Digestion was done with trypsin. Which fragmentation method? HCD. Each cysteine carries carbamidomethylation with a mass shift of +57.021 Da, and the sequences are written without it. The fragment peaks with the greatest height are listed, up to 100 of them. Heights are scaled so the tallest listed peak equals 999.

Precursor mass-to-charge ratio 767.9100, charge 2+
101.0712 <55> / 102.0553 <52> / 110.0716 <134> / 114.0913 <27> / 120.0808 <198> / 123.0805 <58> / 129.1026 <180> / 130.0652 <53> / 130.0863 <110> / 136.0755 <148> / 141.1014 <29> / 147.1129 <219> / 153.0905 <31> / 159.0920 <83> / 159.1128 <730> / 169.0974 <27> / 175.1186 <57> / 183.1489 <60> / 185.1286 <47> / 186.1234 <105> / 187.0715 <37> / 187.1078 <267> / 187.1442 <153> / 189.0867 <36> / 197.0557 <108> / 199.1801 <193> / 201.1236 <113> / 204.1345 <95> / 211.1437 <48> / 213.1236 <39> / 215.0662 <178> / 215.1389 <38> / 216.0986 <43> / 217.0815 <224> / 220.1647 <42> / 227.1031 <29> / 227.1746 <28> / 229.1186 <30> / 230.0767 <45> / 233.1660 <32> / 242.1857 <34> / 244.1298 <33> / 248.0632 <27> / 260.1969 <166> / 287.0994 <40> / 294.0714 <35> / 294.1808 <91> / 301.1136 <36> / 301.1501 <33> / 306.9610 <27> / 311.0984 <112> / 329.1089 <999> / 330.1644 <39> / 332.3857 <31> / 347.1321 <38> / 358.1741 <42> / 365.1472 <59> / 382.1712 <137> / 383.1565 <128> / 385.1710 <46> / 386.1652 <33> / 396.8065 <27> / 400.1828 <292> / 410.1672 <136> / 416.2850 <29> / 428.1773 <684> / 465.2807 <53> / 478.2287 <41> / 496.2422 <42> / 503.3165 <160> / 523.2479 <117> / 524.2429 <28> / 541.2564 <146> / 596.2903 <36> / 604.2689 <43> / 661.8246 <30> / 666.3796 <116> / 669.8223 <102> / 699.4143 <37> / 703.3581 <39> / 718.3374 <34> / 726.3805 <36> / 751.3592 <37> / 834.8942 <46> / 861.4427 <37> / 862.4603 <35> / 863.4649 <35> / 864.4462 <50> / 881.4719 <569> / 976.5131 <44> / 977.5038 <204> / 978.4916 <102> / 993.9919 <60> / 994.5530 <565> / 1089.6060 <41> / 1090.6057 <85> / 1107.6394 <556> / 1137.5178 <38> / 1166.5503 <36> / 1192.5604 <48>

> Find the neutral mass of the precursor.
Mass (neutral) 1533.805 Da, computed as (m/z − 1.00728) × 2.

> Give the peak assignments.
y1 at 147.11, y2 at 260.20, y4 at 416.29, y5 at 503.32, y6 at 666.38, y8 at 881.47, y9 at 994.55, y10 at 1107.64, b2 at 215.07, b3 at 329.11, b4 at 428.18, b5 at 541.26, y1-H2O at 129.10, y1-NH3 at 130.09, y2-H2O at 242.19, y8-H2O at 863.46, y8-NH3 at 864.45, y10-NH3 at 1090.61, b2-H2O at 197.06, b3-H2O at 311.10, b4-H2O at 410.17, b5-H2O at 523.25, b7-NH3 at 751.36, a2 at 187.07, a3 at 301.11, a4 at 400.18, int. LI-CO at 199.18, int. NT at 216.10, int. LI at 227.17, int. DN at 230.08, int. SGV at 244.13, immonium Y at 136.08

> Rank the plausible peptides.
[Acetyl]-GDNVLINTYSGVLK
Estimated confidence: 0.99

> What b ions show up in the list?
b2, b3, b4 and b5.

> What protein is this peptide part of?
Mitogen-activated protein kinase kinase kinase 5 (MAP3K5, Q99683), residues 806 to 819.

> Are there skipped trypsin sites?
There are none.